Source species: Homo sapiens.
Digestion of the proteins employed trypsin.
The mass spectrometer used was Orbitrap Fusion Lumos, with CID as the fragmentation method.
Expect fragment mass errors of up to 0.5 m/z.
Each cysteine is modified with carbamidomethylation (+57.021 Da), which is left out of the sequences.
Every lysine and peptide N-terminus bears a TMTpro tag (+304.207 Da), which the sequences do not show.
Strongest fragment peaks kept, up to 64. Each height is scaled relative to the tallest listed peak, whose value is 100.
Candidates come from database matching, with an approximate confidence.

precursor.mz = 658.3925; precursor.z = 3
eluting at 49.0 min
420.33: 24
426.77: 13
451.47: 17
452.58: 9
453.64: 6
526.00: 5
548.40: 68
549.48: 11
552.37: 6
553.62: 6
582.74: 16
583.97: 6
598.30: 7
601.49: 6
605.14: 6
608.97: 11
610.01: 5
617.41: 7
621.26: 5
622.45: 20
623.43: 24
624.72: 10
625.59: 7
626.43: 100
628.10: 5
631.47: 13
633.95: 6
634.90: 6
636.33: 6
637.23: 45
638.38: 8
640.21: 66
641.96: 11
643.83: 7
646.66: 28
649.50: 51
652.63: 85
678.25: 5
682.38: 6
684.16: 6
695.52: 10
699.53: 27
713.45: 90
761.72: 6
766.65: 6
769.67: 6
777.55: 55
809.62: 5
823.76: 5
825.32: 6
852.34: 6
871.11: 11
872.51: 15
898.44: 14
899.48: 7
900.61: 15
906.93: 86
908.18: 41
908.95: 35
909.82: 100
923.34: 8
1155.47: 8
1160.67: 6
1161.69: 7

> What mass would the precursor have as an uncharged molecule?
From (m/z − 1.00728) × 3 we get 1972.156 Da.

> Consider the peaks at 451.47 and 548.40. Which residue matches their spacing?
Taking the difference yields 96.93, in agreement with proline (P), residue mass 97.05.

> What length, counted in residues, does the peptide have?
9 residues long.

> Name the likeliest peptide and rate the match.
{"DKPTNNFPK": "confident, 99%"}

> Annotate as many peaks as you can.
  420.33 b1+
  426.77 b2++
  451.47 y1+
  526.00 b4++
  548.40 y2+
  549.48 y2+ isotope
  582.74 b5++
  640.21 b6++
  652.63 precursor-H2O+++
  695.52 y3+
  713.45 b7++
  777.55 y8++
  809.62 y4+

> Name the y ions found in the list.
y1, y2, y3, y4 and y8.

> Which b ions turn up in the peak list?
b1, b2, b4, b5, b6 and b7.